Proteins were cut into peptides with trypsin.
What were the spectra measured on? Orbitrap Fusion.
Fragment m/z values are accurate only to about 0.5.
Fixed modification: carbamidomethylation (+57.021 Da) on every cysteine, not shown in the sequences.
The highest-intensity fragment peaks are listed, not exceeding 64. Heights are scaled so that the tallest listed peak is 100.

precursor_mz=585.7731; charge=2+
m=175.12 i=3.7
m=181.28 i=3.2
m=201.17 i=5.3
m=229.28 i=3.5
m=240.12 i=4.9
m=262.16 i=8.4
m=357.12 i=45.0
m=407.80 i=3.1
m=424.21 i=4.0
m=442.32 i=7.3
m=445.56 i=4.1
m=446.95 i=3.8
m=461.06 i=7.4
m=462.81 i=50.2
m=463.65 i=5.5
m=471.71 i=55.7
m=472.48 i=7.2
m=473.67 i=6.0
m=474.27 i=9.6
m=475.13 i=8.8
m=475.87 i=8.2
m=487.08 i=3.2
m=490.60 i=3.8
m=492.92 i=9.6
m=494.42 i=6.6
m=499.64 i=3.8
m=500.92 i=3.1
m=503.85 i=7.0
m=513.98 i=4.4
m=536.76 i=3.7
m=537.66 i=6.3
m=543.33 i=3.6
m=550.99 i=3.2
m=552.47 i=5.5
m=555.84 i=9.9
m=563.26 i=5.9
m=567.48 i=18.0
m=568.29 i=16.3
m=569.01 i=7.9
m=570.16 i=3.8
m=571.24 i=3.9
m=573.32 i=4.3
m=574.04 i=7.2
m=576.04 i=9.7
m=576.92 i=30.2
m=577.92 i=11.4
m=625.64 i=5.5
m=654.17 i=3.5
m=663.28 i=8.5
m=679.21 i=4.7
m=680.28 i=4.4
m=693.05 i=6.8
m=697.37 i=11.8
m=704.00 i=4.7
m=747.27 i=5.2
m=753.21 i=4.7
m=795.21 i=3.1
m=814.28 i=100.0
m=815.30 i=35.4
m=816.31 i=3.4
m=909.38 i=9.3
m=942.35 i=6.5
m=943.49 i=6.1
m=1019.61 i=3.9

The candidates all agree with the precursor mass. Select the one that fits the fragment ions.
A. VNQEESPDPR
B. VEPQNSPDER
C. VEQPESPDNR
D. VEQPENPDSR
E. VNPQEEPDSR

Candidate D: VEQPENPDSR.

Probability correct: 99%
Ion assignments: 175.12 -> y1 | 201.17 -> a2 | 262.16 -> y2 | 357.12 -> b3 | 462.81 -> y8-H2O++ | 471.71 -> y8++ | 474.27 -> y4 | 571.24 -> y5-NH3 | 576.92 -> p-H2O++ | 679.21 -> b6-H2O | 697.37 -> b6 | 814.28 -> y7 | 815.30 -> y7 isotope | 909.38 -> b8 | 942.35 -> y8